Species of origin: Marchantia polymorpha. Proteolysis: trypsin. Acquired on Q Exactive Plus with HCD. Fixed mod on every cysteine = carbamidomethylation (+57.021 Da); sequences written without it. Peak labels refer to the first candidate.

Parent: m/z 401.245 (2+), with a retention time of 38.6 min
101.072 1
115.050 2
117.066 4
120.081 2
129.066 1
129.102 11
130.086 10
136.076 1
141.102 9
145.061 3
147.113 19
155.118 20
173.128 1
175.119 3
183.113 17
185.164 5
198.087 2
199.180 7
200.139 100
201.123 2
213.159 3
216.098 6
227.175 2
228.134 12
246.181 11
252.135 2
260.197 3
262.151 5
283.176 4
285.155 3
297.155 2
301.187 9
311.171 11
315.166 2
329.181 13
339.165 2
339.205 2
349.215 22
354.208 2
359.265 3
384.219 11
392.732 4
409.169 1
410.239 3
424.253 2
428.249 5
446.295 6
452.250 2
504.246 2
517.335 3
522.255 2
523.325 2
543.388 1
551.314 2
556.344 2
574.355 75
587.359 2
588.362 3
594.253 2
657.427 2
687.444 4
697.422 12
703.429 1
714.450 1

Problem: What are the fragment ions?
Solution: 147.113 (y1), 246.181 (y2), 359.265 (y3), 446.295 (y4), 517.335 (y5), 574.355 (y6), 687.444 (y7), 228.134 (b2), 285.155 (b3), 129.102 (y1-H2O), 130.086 (y1-NH3), 556.344 (y6-H2O), 339.165 (b4-NH3), 200.139 (a2), 392.732 (p-NH3²⁺), 101.072 (internal-GA-CO), 129.066 (internal-GA), 173.128 (internal-SL-CO), 183.113 (internal-SL-H2O), 185.164 (internal-LV-CO), 198.087 (internal-GAS-H2O), 201.123 (internal-SL), 213.159 (internal-LV), 216.098 (internal-GAS), 329.181 (internal-IGAS)

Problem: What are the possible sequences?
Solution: NIGASLVK 99%

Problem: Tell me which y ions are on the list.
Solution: y1, y2, y3, y4, y5, y6 and y7.

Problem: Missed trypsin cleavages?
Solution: Zero.

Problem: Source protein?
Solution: Uncharacterized protein (AXG93_2619s1100, A0A176VMT4), residues 101 to 108 (other genes whose proteins hold it: 1).